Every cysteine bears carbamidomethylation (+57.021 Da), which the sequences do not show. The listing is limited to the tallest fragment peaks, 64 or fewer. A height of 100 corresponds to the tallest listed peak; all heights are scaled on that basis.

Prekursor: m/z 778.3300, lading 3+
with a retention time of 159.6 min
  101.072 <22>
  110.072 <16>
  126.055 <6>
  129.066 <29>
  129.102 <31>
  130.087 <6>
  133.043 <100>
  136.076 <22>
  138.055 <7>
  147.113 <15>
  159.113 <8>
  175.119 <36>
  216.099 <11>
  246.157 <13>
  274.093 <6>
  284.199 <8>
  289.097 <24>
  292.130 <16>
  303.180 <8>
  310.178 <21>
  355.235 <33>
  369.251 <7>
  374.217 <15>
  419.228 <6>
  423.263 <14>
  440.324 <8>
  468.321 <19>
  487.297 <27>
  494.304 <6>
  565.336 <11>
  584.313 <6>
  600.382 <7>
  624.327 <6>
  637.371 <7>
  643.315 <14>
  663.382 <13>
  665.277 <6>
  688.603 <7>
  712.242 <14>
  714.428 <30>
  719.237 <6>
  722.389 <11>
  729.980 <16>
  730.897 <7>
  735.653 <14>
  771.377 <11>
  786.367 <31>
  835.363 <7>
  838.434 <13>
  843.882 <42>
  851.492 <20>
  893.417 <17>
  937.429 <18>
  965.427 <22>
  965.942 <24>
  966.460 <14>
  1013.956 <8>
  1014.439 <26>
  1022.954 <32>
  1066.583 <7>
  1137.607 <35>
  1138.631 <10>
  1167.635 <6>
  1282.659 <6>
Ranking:
  GACN[Deamidated]GSVDCEDTTNHNILQAR (prob. 0.90)
Modifications: deamidation on N4
Precursor error: -5.4 ppm
Share of listed intensity explained: 57%
Cleavages seen: 16 of 20
Protein match: Zona pellucida-binding protein 2 (ZPBP2, Q6X784)
Position in protein: 218-238
Taxon: Homo sapiens
Neutral mass: 2331.968 Da
Order taken from the database: G1-A2, G5-S6, C9-E10, T13-N14
Fragment assignments:
ion	m/z
a2	101.07
Imm-H	110.07
b2	129.07
Imm-C(cam)	133.04
y1	175.12
internal TN	216.10
y2	246.16
b3	289.10
internal ILQ	355.24
y3	374.22
y4	487.30
y10(2+)	584.31
y5	600.38
y6	714.43
y19(3+)	735.65
y13(2+)	786.37
y14-NH3(2+)	835.36
y14(2+)	843.88
y7	851.49
y15(2+)	893.42
y17(2+)	965.43
y18-H2O(2+)	1013.96
y18-NH3(2+)	1014.44
y18(2+)	1022.95
y9	1066.58
y10	1167.64
y11	1282.66

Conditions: Organism of origin: Homo sapiens. Proteins were subjected to digestion with trypsin. Fragmentation: HCD.